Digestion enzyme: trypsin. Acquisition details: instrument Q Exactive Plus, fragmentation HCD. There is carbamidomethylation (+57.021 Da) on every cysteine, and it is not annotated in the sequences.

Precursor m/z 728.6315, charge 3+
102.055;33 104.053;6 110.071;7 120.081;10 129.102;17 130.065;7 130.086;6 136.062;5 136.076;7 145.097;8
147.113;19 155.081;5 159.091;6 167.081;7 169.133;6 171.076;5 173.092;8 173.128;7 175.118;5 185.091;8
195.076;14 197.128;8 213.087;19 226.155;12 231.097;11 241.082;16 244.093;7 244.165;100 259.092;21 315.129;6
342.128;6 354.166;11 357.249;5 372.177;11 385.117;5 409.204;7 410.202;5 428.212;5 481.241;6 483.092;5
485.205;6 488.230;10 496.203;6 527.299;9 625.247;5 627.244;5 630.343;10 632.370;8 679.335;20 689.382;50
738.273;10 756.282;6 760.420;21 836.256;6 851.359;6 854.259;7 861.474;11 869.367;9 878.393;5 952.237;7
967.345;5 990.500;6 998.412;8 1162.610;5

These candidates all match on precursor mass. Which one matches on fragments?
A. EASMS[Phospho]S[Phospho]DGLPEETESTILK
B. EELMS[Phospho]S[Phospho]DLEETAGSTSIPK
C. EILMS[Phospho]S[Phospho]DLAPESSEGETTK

The answer is B.

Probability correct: 0.99
Peak annotations: a1 102.055, M immonium 104.053, y1-H2O 129.102, y1-NH3 130.086, TA-CO internal 145.097, y1 147.113, TA-H2O internal 155.081, TA internal 173.092, y2-H2O 226.155, a2 231.097, b2-H2O 241.082, y2 244.165, b2 259.092, b3-H2O 354.166, y3 357.249, b3 372.177, b4-H2O 485.205, y6 632.370, y7 689.382, y8 760.420, b7-H3PO4 854.259, y9 861.474, b7 952.237, b8-H3PO4 967.345, y10 990.500